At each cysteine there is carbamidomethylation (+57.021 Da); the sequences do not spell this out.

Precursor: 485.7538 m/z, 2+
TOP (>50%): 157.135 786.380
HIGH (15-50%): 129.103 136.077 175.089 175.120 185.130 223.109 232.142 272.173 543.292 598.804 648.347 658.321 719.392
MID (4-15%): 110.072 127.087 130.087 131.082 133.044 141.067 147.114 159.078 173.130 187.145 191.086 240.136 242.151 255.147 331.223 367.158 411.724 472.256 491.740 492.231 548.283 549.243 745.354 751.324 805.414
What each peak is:
| m/z | ion |
|---|---|
| 175.120 | y1 +R |
| 272.173 | y2 +P |
| 472.256 | y4 +AE |
| 543.292 | y5 +A |
| 658.321 | y6 +D |
| 786.380 | y8 +GA |
| 185.130 | b2 +AI |
| 242.151 | b3 +G |
| 255.147 | y2-NH3 |
| 157.135 | a2 |
Call: AIGADAAEPR
Conf.: almost certain, 99%
PTMs: none | Mass error: +5.2 ppm | Protein: ATP-binding cassette sub-family F member 1 (101746856, A0A8R2ANH0) | Observed mass: 969.493 Da

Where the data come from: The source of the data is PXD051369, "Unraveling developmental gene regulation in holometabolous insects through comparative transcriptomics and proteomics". organism=Bombyx mori. The sample: material: whole animal; time: egg, freshly laid (white); stage: egg. The proteins were cleaved with trypsin. Precursors were fragmented using HCD; instrument: Orbitrap Exploris 480.